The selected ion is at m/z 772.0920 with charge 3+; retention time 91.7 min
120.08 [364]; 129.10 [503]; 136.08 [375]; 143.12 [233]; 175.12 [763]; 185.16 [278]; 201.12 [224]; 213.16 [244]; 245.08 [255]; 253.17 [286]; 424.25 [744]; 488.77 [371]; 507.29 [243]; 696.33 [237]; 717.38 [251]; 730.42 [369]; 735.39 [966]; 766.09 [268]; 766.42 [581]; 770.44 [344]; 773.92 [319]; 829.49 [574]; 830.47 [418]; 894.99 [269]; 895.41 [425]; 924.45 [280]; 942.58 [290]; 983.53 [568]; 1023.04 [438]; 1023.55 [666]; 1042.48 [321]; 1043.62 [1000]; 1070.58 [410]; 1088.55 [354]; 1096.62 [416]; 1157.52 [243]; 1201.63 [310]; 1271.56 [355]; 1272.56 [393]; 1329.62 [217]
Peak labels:
ion	m/z
y1 +R	175.12
y6++	424.25
y7++ +E	488.77
y13++	773.92
y14++ +L	830.47
y17++ +EQQ	1023.04
b9	983.53
b10 +I	1096.62
b18++	1070.58
y5-NH3	717.38
y8-NH3	1088.55
y9-NH3	1201.63
b2-NH3	253.17
p-H2O+++	766.09
p-NH3+++	766.42
internal LS	201.12
Imm-F	120.08
y17++ isotope	1023.55
Possible identities:
#1 IREQQLSAGIIEELRQFQR - 0.99
Mods: none | Chemical formula: C100H168N32O31 | Theoretical neutral mass: 2313.2553 Da | Precursor mass error: -0.5 ppm | Bond coverage: 8 of 18 | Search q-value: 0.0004 | Source protein: Sushi repeat-containing protein SRPX2 (Srpx2, Q8R054) | Species: Mus musculus | Observed mass: 2313.254 Da | Residues whose order the peaks leave open: I1-R2, E3-Q5, S7-G9, I11-E12, L14-Q18

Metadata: Species of origin: Mus musculus. Fibroblast-derived ECM decellularized (Triton X-100, ammonium hydroxide), solubilized in 8 M urea/DTT, deglycosylated, Lys-C/trypsin digested; nanoLC C18 120-min gradient, Orbitrap Velos Pro, data-dependent top-10 HCD. Experimental condition: material: extracellular matrix deposited by neonatal dermal fibroblasts; genotype: Spag17 heterozygous; extract: decellularized matrix, urea solubilized, deglycosylated, Lys-C/trypsin digest. Proteins were cut into peptides with trypsin. MS used: LTQ Orbitrap Velos.